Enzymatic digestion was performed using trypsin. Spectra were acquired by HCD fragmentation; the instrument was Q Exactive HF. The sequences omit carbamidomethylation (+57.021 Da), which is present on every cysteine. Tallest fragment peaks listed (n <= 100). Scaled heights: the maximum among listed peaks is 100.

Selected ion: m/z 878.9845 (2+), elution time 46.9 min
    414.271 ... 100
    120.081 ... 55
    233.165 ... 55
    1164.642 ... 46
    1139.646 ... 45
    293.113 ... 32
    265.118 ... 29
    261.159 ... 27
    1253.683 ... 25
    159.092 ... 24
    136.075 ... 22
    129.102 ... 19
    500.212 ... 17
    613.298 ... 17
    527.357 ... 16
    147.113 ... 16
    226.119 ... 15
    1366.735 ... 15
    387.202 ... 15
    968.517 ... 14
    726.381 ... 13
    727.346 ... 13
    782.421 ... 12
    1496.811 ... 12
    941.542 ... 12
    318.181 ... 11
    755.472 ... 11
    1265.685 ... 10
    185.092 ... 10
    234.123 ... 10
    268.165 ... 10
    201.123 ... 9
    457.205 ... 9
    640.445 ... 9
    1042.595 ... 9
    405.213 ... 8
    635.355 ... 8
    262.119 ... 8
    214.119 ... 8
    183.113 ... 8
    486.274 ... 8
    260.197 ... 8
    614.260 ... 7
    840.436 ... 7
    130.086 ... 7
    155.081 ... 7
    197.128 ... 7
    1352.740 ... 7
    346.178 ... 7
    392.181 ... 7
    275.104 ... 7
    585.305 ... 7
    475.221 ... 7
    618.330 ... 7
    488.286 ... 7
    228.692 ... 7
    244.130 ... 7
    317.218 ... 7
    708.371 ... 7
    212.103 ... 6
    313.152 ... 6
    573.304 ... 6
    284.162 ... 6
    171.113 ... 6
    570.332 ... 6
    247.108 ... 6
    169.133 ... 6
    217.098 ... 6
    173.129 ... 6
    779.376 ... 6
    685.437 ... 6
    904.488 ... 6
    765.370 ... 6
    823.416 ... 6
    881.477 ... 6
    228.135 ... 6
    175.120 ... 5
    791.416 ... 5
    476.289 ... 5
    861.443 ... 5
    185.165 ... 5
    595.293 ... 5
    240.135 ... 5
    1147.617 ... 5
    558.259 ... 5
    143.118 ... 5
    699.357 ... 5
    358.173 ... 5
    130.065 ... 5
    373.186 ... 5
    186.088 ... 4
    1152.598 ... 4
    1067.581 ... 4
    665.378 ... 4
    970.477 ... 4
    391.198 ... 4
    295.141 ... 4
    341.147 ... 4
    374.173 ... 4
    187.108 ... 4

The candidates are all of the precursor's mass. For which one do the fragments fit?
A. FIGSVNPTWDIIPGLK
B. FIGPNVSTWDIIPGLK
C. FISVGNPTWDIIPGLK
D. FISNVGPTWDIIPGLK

Option A, FIGSVNPTWDIIPGLK. b and y ions that find a matching peak: 18 for A, 12 for B, 15 for C and 14 for D.

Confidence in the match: near certain, 99%
Peak labels:
ion	m/z
y1 +K	147.113
y2 +L	260.197
y3 +G	317.218
y4 +P	414.271
y5 +I	527.357
y6 +I	640.445
y7 +D	755.472
y8 +W	941.542
y9 +T	1042.595
y10 +P	1139.646
y10(2+)	570.332
y11 +N	1253.683
y12 +V	1352.740
y14 +GS	1496.811
b2 +FI	261.159
b3 +G	318.181
b4 +S	405.213
b6 +VN	618.330
y1-18	129.102
y1-17	130.086
b4-18	387.202
b5-18	486.274
a2	233.165
internal-IG-28	143.118
internal-PG	155.081
internal-IG	171.113
internal-SV	187.108
internal-NP	212.103
internal-VN	214.119
internal-GSV-18	226.119
internal-GSV	244.130
internal-IPG	268.165
internal-NPT-18	295.141
internal-NPT	313.152
internal-GSVN	358.173
internal-PTWD	500.212
internal-PTWDI	613.298
internal-PTWDII	726.381
immonium F	120.081
immonium W	159.092